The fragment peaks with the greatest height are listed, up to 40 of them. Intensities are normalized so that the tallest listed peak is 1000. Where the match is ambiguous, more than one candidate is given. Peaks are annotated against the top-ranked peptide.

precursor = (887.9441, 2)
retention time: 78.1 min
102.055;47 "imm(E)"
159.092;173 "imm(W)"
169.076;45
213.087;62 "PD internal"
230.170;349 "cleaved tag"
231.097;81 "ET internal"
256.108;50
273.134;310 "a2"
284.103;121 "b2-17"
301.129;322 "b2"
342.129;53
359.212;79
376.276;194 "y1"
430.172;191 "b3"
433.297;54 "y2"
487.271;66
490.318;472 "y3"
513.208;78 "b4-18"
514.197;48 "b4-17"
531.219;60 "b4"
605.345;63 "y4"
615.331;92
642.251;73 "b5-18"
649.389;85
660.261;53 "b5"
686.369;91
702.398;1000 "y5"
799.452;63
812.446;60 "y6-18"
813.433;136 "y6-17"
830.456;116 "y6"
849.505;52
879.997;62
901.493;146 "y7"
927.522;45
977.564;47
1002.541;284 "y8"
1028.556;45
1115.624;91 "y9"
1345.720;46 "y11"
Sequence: NWETEITAQPDGGK[TMT6plex] [99%]
Molecular formula: C74[13C]4H120N19[15N]O27
Error: +0.0 ppm
Protein's organism: Canis lupus
Precursor neutral mass: 1773.874 Da
Order not fixed by the main ion series: N1-W2

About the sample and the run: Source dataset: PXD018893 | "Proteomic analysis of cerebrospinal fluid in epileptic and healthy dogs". The sample analysed here came from Canis lupus familiaris. CSF proteins (35 µg) reduced, alkylated, acetone-precipitated, trypsin-digested, TMT sixplex labelled with pooled internal standard; nanoLC on 50 cm PepMap C18, 120 min gradient, Q Exactive Plus positive mode DDA Top8 with HCD. Conditions of this sample: material: cerebrospinal fluid. The peptides come from proteins digested with trypsin. Instrument: Q Exactive Plus.